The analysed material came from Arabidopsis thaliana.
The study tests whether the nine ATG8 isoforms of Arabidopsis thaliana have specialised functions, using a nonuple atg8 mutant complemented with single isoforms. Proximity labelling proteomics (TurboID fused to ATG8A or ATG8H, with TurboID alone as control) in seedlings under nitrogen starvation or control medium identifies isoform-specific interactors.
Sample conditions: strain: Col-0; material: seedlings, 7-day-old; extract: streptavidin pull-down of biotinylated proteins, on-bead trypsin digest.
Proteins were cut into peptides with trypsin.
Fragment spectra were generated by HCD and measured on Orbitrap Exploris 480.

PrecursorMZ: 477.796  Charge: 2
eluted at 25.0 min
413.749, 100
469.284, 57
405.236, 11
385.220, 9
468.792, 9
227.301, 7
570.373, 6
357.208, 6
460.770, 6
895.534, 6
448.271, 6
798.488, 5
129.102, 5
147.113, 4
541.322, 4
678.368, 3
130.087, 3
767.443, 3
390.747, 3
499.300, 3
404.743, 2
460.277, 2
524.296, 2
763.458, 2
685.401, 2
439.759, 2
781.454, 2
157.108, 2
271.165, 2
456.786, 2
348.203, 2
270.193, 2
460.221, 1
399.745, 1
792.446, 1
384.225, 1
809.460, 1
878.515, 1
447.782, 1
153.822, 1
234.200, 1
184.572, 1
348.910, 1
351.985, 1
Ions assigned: 147.113 y1; 570.373 y5; 685.401 y6; 798.488 y7; 399.745 y7²⁺; 270.193 b2; 385.220 b3; 541.322 b4; 271.165 b4²⁺; 348.203 b6²⁺; 404.743 b7²⁺; 129.102 y1-H2O; 130.087 y1-NH3; 781.454 y7-NH3; 524.296 b4-NH3; 678.368 b6-NH3; 468.792 precursor-H2O²⁺; 469.284 precursor-NH3²⁺
Leading candidate: RLDRPGLK (confidence 99%)
Monoisotopic mass: 953.5770 Da
Backbone bonds with an ion: 6 of 7
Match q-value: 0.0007
Residues the ladder does not order: P5-G6